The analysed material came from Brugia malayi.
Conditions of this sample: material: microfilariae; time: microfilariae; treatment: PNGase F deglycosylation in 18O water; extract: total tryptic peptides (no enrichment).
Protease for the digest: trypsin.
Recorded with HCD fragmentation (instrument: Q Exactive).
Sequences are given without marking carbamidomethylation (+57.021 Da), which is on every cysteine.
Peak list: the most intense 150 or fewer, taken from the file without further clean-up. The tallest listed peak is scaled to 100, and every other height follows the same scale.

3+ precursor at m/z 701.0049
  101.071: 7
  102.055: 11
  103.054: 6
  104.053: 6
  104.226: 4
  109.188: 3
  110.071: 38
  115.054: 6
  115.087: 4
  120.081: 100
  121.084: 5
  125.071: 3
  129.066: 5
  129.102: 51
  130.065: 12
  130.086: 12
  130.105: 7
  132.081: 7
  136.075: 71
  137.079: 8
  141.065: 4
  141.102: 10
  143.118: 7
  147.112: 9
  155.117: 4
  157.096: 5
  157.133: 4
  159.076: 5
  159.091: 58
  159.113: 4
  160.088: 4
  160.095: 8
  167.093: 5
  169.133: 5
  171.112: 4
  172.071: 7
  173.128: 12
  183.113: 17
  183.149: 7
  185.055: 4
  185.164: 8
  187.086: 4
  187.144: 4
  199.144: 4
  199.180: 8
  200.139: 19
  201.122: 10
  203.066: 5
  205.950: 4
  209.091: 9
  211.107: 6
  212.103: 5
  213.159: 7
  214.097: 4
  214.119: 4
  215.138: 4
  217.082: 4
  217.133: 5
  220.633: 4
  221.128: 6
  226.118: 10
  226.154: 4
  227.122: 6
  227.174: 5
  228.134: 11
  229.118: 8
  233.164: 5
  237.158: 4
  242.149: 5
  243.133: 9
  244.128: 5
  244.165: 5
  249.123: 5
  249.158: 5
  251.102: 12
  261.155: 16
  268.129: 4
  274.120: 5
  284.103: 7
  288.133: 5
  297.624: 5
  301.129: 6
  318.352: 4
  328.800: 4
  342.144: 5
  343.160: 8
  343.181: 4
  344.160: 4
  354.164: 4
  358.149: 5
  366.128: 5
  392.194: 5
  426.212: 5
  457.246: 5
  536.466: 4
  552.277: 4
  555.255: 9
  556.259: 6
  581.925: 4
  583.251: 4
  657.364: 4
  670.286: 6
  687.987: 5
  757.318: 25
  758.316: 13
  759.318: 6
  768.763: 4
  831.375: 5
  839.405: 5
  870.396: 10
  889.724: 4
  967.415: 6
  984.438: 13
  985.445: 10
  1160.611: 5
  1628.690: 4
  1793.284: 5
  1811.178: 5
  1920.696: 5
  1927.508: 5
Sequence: GVWNGLETFLNISDYMNK, probability 99%
Chemical formula: C95H141N23O29S
Calculated mass: 2099.9986 Da
Share of listed intensity explained: 59%
Backbone bonds with an ion: 10 of 17
Protein match: Glutamate dehydrogenase (bma-gdh-1.2, A0A0K0JY49)
Residues: 246-263
Taxon: Brugia malayi
Stretches of unproven order: G1-V2, N4-L10
Annotated peaks:
immonium E	102.055
immonium M	104.053
immonium F	120.081
immonium F 13C	121.084
a2	129.102
y1-NH3	130.086
a2 13C	130.105
immonium Y	136.075
immonium Y 13C	137.079
int GL-CO	143.118
y1	147.112
b2	157.096
immonium W	159.091
immonium W 13C	160.095
int GL	171.112
int NG	172.071
int IS-CO	173.128
int IS-H2O	183.113
int SD-H2O	185.055
int LN-CO	200.139
int IS	201.122
int SD	203.066
int LE-CO	215.138
int TF-CO	221.128
int LN	228.134
int LE	243.133
y2-NH3	244.128
int TF	249.123
y2	261.155
int WN	301.129
b3	343.181
int WNG	358.149
int SDY	366.128
y3	392.194
y4	555.255
y4 13C	556.259
y5	670.286
y6	757.318
y6 13C	758.316
y6 13C2	759.318
b8-H2O	839.405
y7	870.396
y8-NH3	967.415
y8	984.438
y8 13C	985.445